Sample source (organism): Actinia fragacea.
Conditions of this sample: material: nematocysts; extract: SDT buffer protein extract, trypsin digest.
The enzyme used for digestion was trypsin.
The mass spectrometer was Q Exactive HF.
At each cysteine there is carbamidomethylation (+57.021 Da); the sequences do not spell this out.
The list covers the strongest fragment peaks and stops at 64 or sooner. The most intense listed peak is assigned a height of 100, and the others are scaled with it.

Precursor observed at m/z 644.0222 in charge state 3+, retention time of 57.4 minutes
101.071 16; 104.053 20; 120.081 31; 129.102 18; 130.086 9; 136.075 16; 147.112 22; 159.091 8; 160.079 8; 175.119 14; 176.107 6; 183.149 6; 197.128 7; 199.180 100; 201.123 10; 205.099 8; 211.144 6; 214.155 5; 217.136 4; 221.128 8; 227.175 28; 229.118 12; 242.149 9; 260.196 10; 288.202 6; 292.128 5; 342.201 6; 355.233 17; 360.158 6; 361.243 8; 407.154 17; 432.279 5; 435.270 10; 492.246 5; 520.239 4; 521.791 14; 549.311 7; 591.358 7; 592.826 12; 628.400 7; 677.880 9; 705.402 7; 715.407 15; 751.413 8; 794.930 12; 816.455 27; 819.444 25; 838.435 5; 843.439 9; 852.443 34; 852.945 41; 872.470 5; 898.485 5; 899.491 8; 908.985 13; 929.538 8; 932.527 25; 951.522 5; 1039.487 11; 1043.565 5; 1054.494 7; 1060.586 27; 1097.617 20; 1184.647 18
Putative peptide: LLDSFGISPKDEPVATIK
Confidence: almost certain
Modified residues: none | Precursor error: -0.6 ppm | Bonds covered: 13 of 17
Fragment matches: Imm-F = 120.081; y1-H2O = 129.102; y1-NH3 = 130.086; y1 = 147.112; internal-PV = 197.128; a2 = 199.180; internal-IS = 201.123; b2 = 227.175; internal-LD = 229.118; y2 = 260.196; internal-SFG = 292.128; b3 = 342.201; y3 = 361.243; internal-DSFG = 407.154; y4 = 432.279; y10^2 = 549.311; y11^2 = 592.826; y6 = 628.400; y13^2 = 677.880; y14^2 = 751.413; y15^2 = 794.930; y16-H2O^2 = 843.439; y16^2 = 852.443; y16^2 M+1 = 852.945; y8 = 872.470; y17^2 = 908.985; y10 = 1097.617; y11 = 1184.647